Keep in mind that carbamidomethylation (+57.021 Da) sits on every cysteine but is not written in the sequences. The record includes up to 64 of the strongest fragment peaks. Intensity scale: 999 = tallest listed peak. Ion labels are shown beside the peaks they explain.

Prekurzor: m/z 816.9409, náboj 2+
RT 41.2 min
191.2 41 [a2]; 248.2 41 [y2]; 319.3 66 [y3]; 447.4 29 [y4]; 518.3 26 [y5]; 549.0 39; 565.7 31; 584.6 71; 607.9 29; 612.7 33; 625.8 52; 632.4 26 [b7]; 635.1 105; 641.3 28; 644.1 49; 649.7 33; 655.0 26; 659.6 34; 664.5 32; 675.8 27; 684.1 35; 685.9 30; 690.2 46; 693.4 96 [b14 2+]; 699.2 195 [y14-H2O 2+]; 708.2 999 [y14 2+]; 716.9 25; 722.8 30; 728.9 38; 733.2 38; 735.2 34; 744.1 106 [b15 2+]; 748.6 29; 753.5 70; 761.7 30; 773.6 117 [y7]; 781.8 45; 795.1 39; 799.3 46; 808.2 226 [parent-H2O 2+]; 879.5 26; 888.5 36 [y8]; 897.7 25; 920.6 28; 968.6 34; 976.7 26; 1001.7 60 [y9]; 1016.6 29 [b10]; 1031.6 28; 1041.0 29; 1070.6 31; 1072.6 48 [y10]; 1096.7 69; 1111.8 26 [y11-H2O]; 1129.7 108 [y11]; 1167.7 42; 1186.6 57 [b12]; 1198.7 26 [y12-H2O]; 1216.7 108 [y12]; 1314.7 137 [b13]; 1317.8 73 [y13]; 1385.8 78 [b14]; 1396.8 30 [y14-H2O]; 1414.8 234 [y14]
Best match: SMPTSGAIDRVAKATK - confident
Modifications: none; Error: +0.5 ppm; Intensity explained: 67%; Bonds covered: 14 of 15; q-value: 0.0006; Protein: Phosphoglucomutase-1 isoform X2 (PGM1, A0A6J0URR4); Species: Pogona vitticeps; Measured neutral mass: 1631.867 Da; Stretches of unproven order: S1-M2

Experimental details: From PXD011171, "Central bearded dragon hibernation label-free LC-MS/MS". This one is from Pogona vitticeps. Proteins were cut into peptides with trypsin. Mass spectrometer used: Orbitrap Fusion Lumos. MS2 resolution: low (0.5 m/z tolerance).